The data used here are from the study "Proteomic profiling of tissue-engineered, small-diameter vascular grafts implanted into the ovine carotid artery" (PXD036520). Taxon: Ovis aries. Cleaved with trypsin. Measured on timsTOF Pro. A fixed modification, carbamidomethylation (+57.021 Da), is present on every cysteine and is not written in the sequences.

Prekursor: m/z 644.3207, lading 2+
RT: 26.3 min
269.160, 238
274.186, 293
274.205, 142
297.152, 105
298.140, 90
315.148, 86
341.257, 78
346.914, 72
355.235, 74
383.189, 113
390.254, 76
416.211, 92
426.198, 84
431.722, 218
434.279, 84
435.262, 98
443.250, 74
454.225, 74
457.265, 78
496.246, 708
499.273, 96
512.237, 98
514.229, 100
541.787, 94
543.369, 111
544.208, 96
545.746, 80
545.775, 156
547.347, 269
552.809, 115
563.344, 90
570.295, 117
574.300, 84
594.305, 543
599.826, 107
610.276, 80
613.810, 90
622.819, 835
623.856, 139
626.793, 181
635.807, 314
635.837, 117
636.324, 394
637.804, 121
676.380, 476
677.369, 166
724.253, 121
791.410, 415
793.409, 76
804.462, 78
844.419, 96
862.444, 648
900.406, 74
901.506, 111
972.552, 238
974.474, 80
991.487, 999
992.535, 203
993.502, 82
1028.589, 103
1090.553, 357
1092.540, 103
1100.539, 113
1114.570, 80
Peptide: (+43.01)-GPVEADELMKR (0.85)
Molecular formula: C53H90N16O19S | Error: -1.6 ppm | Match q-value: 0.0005 | Order taken from the database: E7-R11
What each peak is:
269.160, 238 a3
274.186, 293 ?
274.205, 142 ?
297.152, 105 b3
298.140, 90 ?
315.148, 86 ?
341.257, 78 ?
346.914, 72 ?
355.235, 74 ?
383.189, 113 ?
390.254, 76 ?
416.211, 92 ?
426.198, 84 b4
431.722, 218 y7++
434.279, 84 ?
435.262, 98 ?
443.250, 74 ?
454.225, 74 ?
457.265, 78 ?
496.246, 708 y8++
499.273, 96 ?
512.237, 98 int. PVEAD
514.229, 100 ?
541.787, 94 ?
543.369, 111 ?
544.208, 96 ?
545.746, 80 ?
545.775, 156 y9++
547.347, 269 ?
552.809, 115 ?
563.344, 90 ?
570.295, 117 ?
574.300, 84 ?
594.305, 543 y10++
599.826, 107 ?
610.276, 80 ?
613.810, 90 ?
622.819, 835 ?
623.856, 139 ?
626.793, 181 ?
635.807, 314 precursor-NH3++
635.837, 117 ?
636.324, 394 ?
637.804, 121 ?
676.380, 476 y5
677.369, 166 ?
724.253, 121 ?
791.410, 415 y6
793.409, 76 ?
804.462, 78 ?
844.419, 96 ?
862.444, 648 y7
900.406, 74 ?
901.506, 111 ?
972.552, 238 ?
974.474, 80 y8-NH3
991.487, 999 y8
992.535, 203 ?
993.502, 82 ?
1028.589, 103 ?
1090.553, 357 y9
1092.540, 103 ?
1100.539, 113 ?
1114.570, 80 ?